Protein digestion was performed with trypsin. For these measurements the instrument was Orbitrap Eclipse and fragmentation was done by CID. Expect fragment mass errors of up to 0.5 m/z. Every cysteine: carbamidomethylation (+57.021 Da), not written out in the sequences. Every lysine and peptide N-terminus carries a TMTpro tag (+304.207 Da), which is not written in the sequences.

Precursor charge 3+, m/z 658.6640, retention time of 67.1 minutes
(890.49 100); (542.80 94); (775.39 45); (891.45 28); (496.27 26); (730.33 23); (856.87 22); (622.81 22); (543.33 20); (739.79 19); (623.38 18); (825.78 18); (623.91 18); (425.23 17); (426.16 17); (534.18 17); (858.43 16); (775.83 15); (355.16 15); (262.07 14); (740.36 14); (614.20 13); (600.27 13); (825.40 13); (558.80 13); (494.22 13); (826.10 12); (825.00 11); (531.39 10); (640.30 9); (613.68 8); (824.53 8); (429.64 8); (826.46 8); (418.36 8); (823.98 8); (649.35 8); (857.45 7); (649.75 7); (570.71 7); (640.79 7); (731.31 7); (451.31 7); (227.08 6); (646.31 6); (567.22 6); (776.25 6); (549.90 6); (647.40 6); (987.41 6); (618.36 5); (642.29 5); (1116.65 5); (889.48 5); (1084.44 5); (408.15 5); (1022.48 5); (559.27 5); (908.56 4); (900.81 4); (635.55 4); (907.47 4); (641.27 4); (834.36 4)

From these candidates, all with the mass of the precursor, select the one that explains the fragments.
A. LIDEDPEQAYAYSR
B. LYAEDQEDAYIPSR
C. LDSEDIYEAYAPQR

Final answer: A, LIDEDPEQAYAYSR. Per candidate, the matched b and y ions number 17 for A, 3 for B and 3 for C.

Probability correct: 0.99
Fragment assignments: y2 = 262.07 | b1 = 418.36 | y3 = 425.23 | y7 2+ = 429.64 | y8 2+ = 494.22 | y4 = 496.27 | b2 = 531.39 | y9 2+ = 542.80 | b7-H2O 2+ = 549.90 | b7 2+ = 558.80 | y10 2+ = 600.27 | a3 = 618.36 | b8 2+ = 622.81 | y5-NH3 = 642.29 | b3 = 646.31 | b9-H2O 2+ = 649.35 | y6 = 730.33 | y6 M+1 = 731.31 | b10 2+ = 739.79 | b11 2+ = 775.83 | b12 2+ = 856.87 | y7 = 858.43 | b5 = 890.49 | b5 M+1 = 891.45 | y9 = 1084.44 | b7 = 1116.65